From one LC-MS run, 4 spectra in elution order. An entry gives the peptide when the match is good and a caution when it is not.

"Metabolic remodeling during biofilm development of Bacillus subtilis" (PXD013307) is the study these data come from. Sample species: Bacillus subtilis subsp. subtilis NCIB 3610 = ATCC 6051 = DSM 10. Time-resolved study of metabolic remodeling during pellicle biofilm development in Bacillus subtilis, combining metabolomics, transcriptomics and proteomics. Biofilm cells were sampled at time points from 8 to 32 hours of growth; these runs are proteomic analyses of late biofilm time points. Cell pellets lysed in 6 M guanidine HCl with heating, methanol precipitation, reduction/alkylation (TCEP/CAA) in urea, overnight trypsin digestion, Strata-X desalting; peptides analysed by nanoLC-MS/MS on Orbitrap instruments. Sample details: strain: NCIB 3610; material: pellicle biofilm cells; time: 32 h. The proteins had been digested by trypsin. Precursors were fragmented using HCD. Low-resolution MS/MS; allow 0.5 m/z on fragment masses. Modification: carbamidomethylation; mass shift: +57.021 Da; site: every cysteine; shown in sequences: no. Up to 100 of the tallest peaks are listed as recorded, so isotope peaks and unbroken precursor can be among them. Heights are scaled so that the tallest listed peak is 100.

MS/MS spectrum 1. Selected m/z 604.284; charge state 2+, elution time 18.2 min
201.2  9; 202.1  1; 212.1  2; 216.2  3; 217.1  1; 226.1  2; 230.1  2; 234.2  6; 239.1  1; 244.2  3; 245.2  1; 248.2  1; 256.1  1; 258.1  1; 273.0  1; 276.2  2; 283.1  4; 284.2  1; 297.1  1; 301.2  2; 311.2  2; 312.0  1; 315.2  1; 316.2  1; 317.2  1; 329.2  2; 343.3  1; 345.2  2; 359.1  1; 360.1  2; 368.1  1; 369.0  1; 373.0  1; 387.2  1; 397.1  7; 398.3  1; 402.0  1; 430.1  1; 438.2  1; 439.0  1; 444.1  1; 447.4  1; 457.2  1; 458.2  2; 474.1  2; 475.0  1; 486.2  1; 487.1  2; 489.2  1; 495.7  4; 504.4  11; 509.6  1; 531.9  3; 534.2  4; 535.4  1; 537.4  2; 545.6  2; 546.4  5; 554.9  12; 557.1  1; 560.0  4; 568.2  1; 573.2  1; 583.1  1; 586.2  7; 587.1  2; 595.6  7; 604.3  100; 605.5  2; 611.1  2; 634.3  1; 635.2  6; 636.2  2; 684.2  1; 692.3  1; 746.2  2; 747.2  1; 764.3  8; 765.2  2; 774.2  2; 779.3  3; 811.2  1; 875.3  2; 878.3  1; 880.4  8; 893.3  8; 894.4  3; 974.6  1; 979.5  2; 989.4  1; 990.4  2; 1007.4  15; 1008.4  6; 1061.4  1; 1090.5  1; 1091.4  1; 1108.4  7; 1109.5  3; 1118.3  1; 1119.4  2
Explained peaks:
- y2 +SK, 234.2
- y3 +Y, 397.1
- y4 +H, 534.2
- y5 +T, 635.2
- y6 +E, 764.3
- y7 +E, 893.3
- y8 +N, 1007.4
- y8++, 504.4
- y9 +T, 1108.4
- y9++, 554.9
- b2 +VT, 201.2
- b3 +N, 315.2
- b4 +E, 444.1
- b5 +E, 573.2
- b7 +TH, 811.2
- b9 +YS, 1061.4
- y7-H2O, 875.3
- y8-H2O, 989.4
- y8-NH3, 990.4
- b3-H2O, 297.1
- parent-H2O++, 595.6
- y3 iso1, 398.3
- y4 iso1, 535.4
- y5 iso1, 636.2
- y6 iso1, 765.2
- y7 iso1, 894.4
- y8 iso1, 1008.4
- y9 iso1, 1109.5
Likeliest peptide: VTNEETHYSK
Match confidence: high, 99%
Not ruled out: none close
Modifications: none | Theoretical neutral mass: 1206.5517 Da | Backbone bonds with an ion: 9 of 9 | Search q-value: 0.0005 | Measured neutral mass: 1206.553 Da | Specificity: one end was not made by the enzyme

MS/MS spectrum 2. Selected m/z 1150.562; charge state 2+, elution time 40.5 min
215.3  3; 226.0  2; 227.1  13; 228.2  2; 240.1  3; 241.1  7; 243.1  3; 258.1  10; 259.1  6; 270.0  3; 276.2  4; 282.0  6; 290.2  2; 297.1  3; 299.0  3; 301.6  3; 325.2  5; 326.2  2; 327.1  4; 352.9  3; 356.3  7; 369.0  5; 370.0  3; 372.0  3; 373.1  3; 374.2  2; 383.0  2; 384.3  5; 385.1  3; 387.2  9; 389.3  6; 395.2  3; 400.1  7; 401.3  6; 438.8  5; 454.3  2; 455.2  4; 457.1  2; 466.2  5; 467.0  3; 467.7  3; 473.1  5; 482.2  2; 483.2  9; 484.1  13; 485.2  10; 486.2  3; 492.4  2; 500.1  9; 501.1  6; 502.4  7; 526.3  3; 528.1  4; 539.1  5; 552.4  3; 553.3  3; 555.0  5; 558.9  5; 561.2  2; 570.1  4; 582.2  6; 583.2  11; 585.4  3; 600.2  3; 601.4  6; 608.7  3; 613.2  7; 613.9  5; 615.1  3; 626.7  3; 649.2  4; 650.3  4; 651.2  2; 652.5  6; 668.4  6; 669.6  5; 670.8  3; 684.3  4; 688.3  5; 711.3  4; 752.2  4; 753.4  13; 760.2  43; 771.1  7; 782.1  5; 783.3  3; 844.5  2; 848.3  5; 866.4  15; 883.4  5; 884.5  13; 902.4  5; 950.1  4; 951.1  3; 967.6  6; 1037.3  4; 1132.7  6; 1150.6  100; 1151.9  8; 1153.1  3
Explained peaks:
- y2 +DR, 290.2
- y3 +V, 389.3
- y4 +I, 502.4
- y6 +EG, 688.3
- y13++, 711.3
- y14++ +P, 760.2
- b2 +LL, 227.1
- b3 +E, 356.3
- b5 +EQ, 613.2
- a4, 457.1
- a5, 585.4
- a7, 753.4
Likeliest peptide: LLEEQPAPPSAEGEYEGIVDR at M+1
Match confidence: high, 99%
Not ruled out: none close
Modifications: none | Theoretical neutral mass: 2298.1016 Da | Backbone bonds with an ion: 9 of 20 | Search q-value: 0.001 | Measured neutral mass: 2299.109 Da (M+1 peak)

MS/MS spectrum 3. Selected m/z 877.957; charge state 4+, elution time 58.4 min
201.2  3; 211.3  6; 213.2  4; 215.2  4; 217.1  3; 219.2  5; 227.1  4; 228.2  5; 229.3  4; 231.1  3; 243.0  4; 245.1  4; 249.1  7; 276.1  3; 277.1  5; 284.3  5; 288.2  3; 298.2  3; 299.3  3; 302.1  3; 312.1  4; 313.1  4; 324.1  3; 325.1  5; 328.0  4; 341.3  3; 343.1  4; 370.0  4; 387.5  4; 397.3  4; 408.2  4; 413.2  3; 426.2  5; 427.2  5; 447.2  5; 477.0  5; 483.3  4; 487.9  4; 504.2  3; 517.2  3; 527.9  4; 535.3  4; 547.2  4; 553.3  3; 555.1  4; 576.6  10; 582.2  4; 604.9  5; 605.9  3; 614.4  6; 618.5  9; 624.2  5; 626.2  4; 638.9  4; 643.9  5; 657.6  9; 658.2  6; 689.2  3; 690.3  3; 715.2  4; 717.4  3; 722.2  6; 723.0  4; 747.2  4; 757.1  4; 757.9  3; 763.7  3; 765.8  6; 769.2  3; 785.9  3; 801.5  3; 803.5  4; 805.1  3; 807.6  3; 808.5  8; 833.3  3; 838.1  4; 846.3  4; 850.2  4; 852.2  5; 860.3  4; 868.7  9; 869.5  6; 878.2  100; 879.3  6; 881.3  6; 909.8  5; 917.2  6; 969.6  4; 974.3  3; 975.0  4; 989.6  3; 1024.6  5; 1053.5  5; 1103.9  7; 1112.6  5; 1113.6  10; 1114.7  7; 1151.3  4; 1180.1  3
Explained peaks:
- y7, 801.5
- y18++, 917.2
- b3 +AVL, 284.3
- b4 +L, 397.3
- b11++ or y12++, 657.6
- y10-NH3 or y30+++, 1113.6
Likeliest peptide: AVLLIHDM(ox)QNYFVDAFTAGASPVTELSANIRK at M+1
Match confidence: low, 60%
Not ruled out: AVLLIHDM(ox)QNYFVDAFTAGASPVTELSAN(deam)IRK (very low, 15%)
Measured neutral mass: 3507.799 Da (M+1 peak)

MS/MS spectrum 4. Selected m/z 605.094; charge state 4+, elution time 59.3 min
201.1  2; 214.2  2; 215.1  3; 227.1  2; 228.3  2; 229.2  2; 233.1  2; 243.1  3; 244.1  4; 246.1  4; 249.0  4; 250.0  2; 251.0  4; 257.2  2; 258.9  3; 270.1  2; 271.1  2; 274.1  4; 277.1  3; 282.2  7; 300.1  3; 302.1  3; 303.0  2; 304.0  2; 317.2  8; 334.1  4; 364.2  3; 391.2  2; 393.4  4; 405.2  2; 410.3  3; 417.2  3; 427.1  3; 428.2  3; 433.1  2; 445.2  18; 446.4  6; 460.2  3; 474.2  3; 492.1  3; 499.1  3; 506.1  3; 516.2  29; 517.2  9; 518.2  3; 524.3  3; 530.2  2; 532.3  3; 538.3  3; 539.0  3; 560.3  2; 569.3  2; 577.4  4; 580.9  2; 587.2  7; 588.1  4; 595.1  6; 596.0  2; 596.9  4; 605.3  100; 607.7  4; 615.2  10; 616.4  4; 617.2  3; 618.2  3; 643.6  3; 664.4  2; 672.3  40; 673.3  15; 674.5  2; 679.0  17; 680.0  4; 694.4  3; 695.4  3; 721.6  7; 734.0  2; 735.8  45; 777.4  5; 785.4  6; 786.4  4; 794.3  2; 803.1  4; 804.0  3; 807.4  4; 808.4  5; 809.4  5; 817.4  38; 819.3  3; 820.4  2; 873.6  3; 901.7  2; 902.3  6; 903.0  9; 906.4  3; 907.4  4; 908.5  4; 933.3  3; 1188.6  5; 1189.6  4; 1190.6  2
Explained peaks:
- y2 +AR, 246.1
- y3 +A, 317.2
- y4 +Q, 445.2
- y5 +A, 516.2
- y7 +GV, 672.3
- y8 +L, 785.4
- y8++, 393.4
- b3 +GAK, 257.2
- b11, 1188.6
- b11++, 595.1
- b13++ +PA, 679.0
- b14++ +I, 735.8
- b15++ +Y, 817.4
- b16++ +L, 873.6
- b17++ +G, 902.3
- y3-NH3, 300.1
- y4-NH3, 428.2
- b8-H2O, 807.4
- y6 or y12++, 615.2
- y4 iso1, 446.4
- y5 iso1, 517.2
- y7 iso1, 673.3
- y8 iso1, 786.4
- b11 iso1, 1189.6
Likeliest peptide: GAKPN(deam)GWLLHIPAIYLGVAQAAR
Match confidence: fairly high, 90%
Not ruled out: none close
Modifications: deamidation on N5 | Theoretical neutral mass: 2416.3379 Da | Backbone bonds with an ion: 11 of 22 | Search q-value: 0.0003 | Measured neutral mass: 2416.347 Da